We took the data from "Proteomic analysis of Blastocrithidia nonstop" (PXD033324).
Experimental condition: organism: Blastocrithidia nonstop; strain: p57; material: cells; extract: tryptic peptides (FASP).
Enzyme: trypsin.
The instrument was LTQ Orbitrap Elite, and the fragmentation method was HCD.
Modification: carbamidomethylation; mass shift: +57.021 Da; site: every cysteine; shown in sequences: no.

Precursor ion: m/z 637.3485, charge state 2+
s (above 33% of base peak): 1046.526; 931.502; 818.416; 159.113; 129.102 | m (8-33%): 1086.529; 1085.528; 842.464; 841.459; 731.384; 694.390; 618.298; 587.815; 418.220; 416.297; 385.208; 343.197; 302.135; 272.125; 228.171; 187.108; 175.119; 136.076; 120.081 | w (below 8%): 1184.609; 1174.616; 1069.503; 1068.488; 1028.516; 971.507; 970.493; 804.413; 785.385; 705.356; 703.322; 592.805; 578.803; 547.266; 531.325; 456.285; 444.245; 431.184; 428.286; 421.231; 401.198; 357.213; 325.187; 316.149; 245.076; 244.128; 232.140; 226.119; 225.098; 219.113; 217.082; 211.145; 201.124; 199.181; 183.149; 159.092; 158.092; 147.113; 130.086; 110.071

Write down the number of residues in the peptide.
It contains 11 residues.

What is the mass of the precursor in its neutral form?
1272.682 Da; that is (m/z − 1.00728) times 2.

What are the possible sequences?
{"VKDISLAEWGR": "99%"}

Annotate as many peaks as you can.
158.092 y1-NH3
159.092 imm(W)
175.119 y1
201.124 internal-IS
211.145 b2-NH3
228.171 b2
232.140 y2
244.128 internal-KD
316.149 internal-DIS
325.187 b3-H2O
343.197 b3
357.213 internal-KDI
401.198 y3-NH3
418.220 y3
428.286 a4
444.245 internal-KDIS
456.285 b4
547.266 y4
578.803 y10-H2O++
587.815 y10++
618.298 y5
731.384 y6
818.416 y7
931.502 y8
1028.516 y9-H2O
1046.526 y9
1174.616 y10

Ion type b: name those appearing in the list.
b2, b3 and b4.

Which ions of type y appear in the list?
y1, y2, y3, y4, y5, y6, y7, y8, y9 and y10.